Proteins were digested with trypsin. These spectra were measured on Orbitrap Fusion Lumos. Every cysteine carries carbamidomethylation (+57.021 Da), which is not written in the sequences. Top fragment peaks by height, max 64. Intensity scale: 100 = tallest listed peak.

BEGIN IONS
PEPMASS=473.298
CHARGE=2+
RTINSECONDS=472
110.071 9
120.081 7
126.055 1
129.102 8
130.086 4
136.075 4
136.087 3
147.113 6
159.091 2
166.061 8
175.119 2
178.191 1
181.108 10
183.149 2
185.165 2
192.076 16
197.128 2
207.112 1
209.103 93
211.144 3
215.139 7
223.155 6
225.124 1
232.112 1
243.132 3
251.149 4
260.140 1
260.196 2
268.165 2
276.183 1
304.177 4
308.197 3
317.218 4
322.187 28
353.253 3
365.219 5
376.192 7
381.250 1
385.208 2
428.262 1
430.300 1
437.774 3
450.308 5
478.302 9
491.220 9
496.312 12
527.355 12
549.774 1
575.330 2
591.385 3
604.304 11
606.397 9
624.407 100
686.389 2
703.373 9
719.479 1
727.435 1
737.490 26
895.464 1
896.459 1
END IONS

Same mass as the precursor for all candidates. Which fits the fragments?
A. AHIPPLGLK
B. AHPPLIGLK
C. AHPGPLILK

Choose A, AHIPPLGLK. Totals of matched b and y ions: 11 for A, 8 for B and 6 for C.

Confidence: 0.99
Annotated peaks: 110.071 -> immonium H | 129.102 -> y1-H2O+ | 130.086 -> y1-NH3+ | 147.113 -> y1+ | 181.108 -> a2+ | 183.149 -> int. IP-CO | 209.103 -> b2+ | 211.144 -> int. IP | 223.155 -> int. HI-CO | 251.149 -> int. HI | 260.196 -> y2+ | 268.165 -> int. PLG | 304.177 -> b3-H2O+ | 308.197 -> int. IPP | 317.218 -> y3+ | 322.187 -> b3+ | 365.219 -> int. PPLG | 381.250 -> int. PLGL | 430.300 -> y4+ | 437.774 -> y8++ | 478.302 -> int. PPLGL | 527.355 -> y5+ | 624.407 -> y6+ | 686.389 -> b7+ | 737.490 -> y7+